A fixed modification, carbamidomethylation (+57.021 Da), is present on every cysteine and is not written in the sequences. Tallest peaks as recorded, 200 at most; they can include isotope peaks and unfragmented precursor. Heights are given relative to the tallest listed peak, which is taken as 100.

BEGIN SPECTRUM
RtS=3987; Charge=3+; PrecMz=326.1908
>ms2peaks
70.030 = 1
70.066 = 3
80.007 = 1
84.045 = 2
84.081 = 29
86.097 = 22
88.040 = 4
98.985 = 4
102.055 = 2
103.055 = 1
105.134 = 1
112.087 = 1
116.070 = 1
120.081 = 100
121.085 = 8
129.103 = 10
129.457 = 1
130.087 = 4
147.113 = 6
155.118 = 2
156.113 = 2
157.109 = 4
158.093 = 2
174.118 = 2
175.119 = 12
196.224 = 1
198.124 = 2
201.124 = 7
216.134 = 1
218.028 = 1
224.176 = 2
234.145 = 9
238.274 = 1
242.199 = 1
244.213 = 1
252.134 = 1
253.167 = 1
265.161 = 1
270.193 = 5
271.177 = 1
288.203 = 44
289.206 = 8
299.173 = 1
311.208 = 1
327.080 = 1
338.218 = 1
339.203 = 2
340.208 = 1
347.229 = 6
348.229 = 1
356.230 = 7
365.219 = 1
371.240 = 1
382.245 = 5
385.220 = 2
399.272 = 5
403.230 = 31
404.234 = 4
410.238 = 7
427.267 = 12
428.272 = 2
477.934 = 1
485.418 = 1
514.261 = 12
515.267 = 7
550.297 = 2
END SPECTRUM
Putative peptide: KLNAFDLR (confidence 50%); or KINAFDLR (confidence 50%)
Leucine and isoleucine cannot be told apart here.
Fragment annotation (best match): [(84.081, "imm. K-NH3"), (86.097, "imm. L/I"), (88.040, "imm. D"), (112.087, "imm. R-NH3"), (120.081, "imm. F"), (121.085, "imm. F isotope"), (157.109, "y1-H2O"), (158.093, "y1-NH3"), (175.119, "y1"), (224.176, "b2-H2O"), (270.193, "y2-H2O"), (271.177, "y2-NH3"), (288.203, "y2"), (289.206, "y2 isotope"), (299.173, "internal-LNA"), (338.218, "b3-H2O"), (339.203, "b3-NH3"), (356.230, "b3"), (385.220, "y3-H2O"), (399.272, "a4"), (403.230, "y3"), (404.234, "y3 isotope"), (410.238, "b4-NH3"), (427.267, "b4"), (428.272, "b4 isotope"), (550.297, "y4")]

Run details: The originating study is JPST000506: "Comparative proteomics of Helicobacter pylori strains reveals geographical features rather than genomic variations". The sample: organism: Helicobacter pylori. Proteins were cut into peptides with trypsin.